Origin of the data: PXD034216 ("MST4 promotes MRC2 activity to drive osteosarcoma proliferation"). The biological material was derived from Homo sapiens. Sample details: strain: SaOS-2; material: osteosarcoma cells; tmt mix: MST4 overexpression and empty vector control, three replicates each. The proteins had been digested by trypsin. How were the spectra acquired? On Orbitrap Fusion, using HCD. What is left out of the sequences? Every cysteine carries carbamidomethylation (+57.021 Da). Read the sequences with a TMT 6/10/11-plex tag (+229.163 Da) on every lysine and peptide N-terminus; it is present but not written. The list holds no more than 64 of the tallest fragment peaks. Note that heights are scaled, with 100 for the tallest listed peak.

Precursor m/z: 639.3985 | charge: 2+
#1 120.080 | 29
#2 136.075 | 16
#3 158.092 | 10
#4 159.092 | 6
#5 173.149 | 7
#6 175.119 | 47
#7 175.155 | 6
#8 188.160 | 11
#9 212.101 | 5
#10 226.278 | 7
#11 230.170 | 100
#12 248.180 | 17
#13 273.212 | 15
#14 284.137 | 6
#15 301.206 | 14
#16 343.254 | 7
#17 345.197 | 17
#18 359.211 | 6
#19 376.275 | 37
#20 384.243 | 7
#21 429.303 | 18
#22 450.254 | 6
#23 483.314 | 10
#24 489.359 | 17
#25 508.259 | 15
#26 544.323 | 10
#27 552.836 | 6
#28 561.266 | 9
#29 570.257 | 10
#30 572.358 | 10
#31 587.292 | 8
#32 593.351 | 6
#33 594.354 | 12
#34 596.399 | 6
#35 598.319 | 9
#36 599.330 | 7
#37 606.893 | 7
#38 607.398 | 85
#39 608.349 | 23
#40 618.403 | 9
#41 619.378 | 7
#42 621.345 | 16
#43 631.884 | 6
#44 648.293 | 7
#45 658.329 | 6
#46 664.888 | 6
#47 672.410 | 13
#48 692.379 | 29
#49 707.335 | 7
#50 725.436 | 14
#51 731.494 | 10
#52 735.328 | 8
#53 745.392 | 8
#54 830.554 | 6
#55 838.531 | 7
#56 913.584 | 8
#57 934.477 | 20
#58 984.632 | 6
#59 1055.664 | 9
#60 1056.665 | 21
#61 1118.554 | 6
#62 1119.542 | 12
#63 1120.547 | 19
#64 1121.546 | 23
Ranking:
1. AM(ox)VLELK, probable
Mods: oxidation on M2
Theoretical neutral mass: 1276.7830 Da
Bond coverage: 5 of 6
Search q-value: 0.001
Source protein: NEDD8 ultimate buster 1 (NUB1, Q9Y5A7)
Stretches of unproven order: V3-L4
Peaks accounted for: 376.275 is y1, 489.359 is y2, 618.403 is y3, 830.554 is y5, 301.206 is b1, 384.243 is b2-CH4SO, 483.314 is b3-CH4SO, 596.399 is b4-CH4SO, 725.436 is b5-CH4SO, 273.212 is a1, 607.398 is prec-CH4SO++, 230.170 is intact tag